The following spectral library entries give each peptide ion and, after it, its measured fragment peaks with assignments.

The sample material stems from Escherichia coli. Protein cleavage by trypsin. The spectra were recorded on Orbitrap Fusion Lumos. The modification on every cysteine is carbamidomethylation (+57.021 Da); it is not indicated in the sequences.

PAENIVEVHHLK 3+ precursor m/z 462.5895
129.102 43 y1-H2O
130.086 17 y1-NH3
136.076 29
141.102 42 a2
147.113 26 y1
169.097 29 b2
173.092 10 internal AE-CO
175.119 15
178.287 33
200.139 16 internal NI-CO
201.087 12 internal AE
201.123 9
214.118 8
223.155 9 internal HL-CO
226.082 7 internal EN-H2O
228.134 8 internal NI
235.144 10
240.626 7
244.092 18 internal EN
249.139 10
249.159 12
251.150 25 internal HL
260.197 12 y2
267.660 14 y4^2+
275.125 24 internal HH
288.202 11
298.139 30 b3
315.130 30 internal AEN
317.195 8 y5^2+
341.018 10
348.167 8 internal EVH-H2O
359.028 48
366.177 17 internal EVH
370.198 8
372.711 8 y6-H2O^2+
374.193 12 internal VHH
379.245 9 y3-H2O
384.187 10 a4
388.209 8 internal HHL
397.255 50 y3
412.182 100 b4
429.088 22
475.240 11
485.225 10
497.271 42 a5
503.235 20 internal EVHH
508.240 17 b5-NH3
516.313 9
525.266 69 b5
534.315 41 y4
571.319 36
588.326 8
593.843 8
615.381 14
616.320 17
629.362 13
630.826 9
633.383 30 y5
715.388 8
744.418 32 y6-H2O
762.424 62 y6
857.508 10
861.494 40 y7
989.503 8 b9
Match confidence: secure

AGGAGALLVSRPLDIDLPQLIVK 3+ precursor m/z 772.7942
166.123 26
175.119 22
178.286 100
186.087 59 b3
187.107 25
199.180 24
201.123 20
212.103 27
215.102 36
226.119 45
227.175 15
229.129 43 a4
242.150 15 internal GAL
246.181 44 y2
254.149 20
257.124 24 b4
269.124 22
283.140 17
286.151 21 a5
297.156 32
314.146 33 b5
314.171 31
339.202 41 internal LPQ
340.161 20
357.188 20 a6
359.265 21 y3
367.172 18 b6-H2O
368.193 19
382.208 15
385.183 36 b6
427.254 15
452.286 23 internal LPQL
470.272 15 a7
476.235 19
480.256 15 b7-H2O
497.235 36
498.266 27 b7
508.288 38
626.278 25
637.330 49
674.385 17
697.460 33 y6
719.371 72
730.928 19
793.419 65
803.980 36 y14^2+
810.544 27 y7
853.515 68 y15^2+
896.486 22
908.448 61
910.055 83 y16^2+
966.598 65 y17^2+
978.523 19
979.482 49
1002.116 20 y18^2+
1009.568 32
1030.627 54 y19^2+
1092.567 20
1122.650 43
1206.599 17
1224.643 20
1235.735 32
1363.802 30
1460.848 16
Match confidence: secure

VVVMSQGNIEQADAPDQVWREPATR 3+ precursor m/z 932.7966
171.149 60 a2
175.119 20 y1
178.286 73
199.144 89 b2
231.116 11 internal VM
298.213 37 b3
343.234 13
417.217 14 internal VVMS
429.252 11 b4
444.257 30 y4
571.807 35 y9^2+
677.847 18 y11^2+
713.366 97 y12^2+
713.867 100 y12^2+ isotope
806.397 19 y14^2+
861.915 19 y15-NH3^2+
870.427 27 y15^2+
898.453 13 y7-NH3
934.947 40 y16^2+
991.993 20
1048.511 14 y18^2+
1077.022 59 y19^2+
1133.042 14
1141.553 22
1176.053 18 y21-NH3^2+
1184.566 53 y21^2+
1185.068 86 y21^2+ isotope
1242.081 14
1244.642 32
1250.085 17 y22^2+
1250.588 60
1299.621 28 y23^2+
1337.661 14 y11-NH3
Match confidence: secure

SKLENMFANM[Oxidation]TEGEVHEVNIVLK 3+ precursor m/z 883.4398
175.119 13
178.288 85
185.165 15 internal IV-CO
197.165 12
198.124 19 b2-H2O
200.139 14
213.159 11 internal IV
215.139 14 internal LE-CO
216.134 72 b2
242.186 16 y2-H2O
243.134 15 internal LE
244.093 19 internal EN
246.091 13 internal NM
260.197 100 y2
267.109 13 internal HE
270.181 22
311.208 44 b3-H2O
327.202 20 internal VNI
329.219 51 b3
340.199 11
343.162 13 internal EVN
357.177 31 internal LEN
359.265 45 y3
366.177 13 internal EVH
375.134 18 internal ENM
393.159 11 internal NMF
458.261 34 b4
472.349 12 y4
476.285 32 y8^2+
480.220 16 internal HEVN
525.820 15 y9^2+
555.278 10 b5-NH3
572.304 13 b5
586.393 25 y5
685.461 31 y6
692.373 31
703.345 20 b6
765.353 16
814.505 32 y7
833.438 15
862.107 27 precursor-CH4SO^3+
864.435 16 y15^2+
878.438 24
897.481 16
899.955 23 y16^2+
921.451 15 b8
941.488 17 y17-CH4SO^2+
951.563 58 y8
973.488 27 y17^2+
977.503 14
982.428 20 b17^2+
1007.508 15
1035.493 17 b9
1037.561 19
1050.631 29 y9
1056.985 21
1080.979 14
1088.985 28 b19^2+
1143.115 12
1145.526 14 b20^2+
1151.125 23
1236.694 40 y11
1365.741 17 y12
1466.783 28 y13
Match confidence: secure